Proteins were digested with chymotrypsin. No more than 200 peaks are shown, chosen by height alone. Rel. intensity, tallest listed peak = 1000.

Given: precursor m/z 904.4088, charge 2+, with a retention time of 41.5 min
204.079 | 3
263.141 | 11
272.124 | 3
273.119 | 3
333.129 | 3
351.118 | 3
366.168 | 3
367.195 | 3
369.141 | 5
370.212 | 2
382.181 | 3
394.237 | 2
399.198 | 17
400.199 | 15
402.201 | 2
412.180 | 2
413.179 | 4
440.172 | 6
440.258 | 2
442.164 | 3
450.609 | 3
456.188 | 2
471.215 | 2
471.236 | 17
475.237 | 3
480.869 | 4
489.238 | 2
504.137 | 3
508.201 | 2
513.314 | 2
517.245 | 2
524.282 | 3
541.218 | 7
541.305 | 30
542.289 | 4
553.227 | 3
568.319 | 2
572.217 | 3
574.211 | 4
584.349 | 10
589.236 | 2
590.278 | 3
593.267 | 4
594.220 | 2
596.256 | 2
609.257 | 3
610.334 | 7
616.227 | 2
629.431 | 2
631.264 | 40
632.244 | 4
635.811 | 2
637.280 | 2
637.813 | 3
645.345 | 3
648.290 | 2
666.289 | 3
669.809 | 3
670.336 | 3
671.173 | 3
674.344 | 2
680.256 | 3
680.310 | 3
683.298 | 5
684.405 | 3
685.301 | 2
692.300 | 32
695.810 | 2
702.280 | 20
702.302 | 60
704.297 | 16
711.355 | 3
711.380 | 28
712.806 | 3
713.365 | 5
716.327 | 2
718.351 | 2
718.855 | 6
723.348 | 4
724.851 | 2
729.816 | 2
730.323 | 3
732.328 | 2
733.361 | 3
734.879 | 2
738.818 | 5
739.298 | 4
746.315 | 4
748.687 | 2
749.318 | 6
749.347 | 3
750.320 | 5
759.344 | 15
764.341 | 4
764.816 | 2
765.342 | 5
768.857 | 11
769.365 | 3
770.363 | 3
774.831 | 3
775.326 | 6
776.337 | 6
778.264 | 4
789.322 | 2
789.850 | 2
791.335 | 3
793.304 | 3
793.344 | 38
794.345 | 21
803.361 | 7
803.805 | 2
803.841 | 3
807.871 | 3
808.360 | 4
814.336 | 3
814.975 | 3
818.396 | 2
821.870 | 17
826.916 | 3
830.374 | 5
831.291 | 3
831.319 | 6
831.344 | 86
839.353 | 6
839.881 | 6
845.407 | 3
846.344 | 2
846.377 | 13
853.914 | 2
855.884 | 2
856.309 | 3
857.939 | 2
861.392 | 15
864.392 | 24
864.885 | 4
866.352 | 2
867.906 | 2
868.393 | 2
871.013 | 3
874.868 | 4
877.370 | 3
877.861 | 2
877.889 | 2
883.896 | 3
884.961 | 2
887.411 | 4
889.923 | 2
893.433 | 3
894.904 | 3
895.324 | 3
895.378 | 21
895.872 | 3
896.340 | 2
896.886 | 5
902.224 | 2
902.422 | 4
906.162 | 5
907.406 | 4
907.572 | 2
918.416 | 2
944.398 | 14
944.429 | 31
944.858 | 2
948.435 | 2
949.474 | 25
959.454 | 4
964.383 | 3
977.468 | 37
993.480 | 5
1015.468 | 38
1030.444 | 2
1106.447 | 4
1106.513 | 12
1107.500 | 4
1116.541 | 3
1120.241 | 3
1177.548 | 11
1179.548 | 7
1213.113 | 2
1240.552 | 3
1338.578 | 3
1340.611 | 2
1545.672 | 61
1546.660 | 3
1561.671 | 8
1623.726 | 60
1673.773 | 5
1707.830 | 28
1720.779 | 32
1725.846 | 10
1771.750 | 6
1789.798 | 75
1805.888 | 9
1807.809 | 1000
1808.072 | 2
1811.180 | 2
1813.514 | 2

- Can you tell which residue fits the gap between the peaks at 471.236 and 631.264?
  Subtraction gives 160.028, which matches the residue mass of cysteine (C) with carbamidomethylation (160.031).

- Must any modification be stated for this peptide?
  The answer is yes: trioxidation on C6 and carbamidomethylation on C12.

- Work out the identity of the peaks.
  y2 263.14, y4 471.24, y5 631.26, y6 702.30, y7 831.34, y8 944.43, y9 1015.47, y13²⁺ 768.86, y14 1623.73, y15 1720.78, b3 272.12, b5 541.31, b6 692.30, b7 793.34, b8 864.39, b9 977.47, b9²⁺ 489.24, b10 1106.51, b11 1177.55, b14 1545.67, b15²⁺ 821.87, y14-H2O²⁺ 803.36, y14-NH3²⁺ 803.84, b4-H2O 367.20, b5-NH3 524.28, b8-H2O 846.38, b9-H2O 959.45, b13-H2O²⁺ 695.81, b14-H2O²⁺ 764.34, b14-NH3²⁺ 764.82, a5 513.31, a9 949.47, precursor 1807.81, AC[+57.0215]AH internal 440.17, y13²⁺ M+1 769.37, b7 M+1 794.35

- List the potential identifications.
  SPSLRC[+47.9847]TALEAC[+57.0215]AHPF
Assignment confidence: very likely, 90%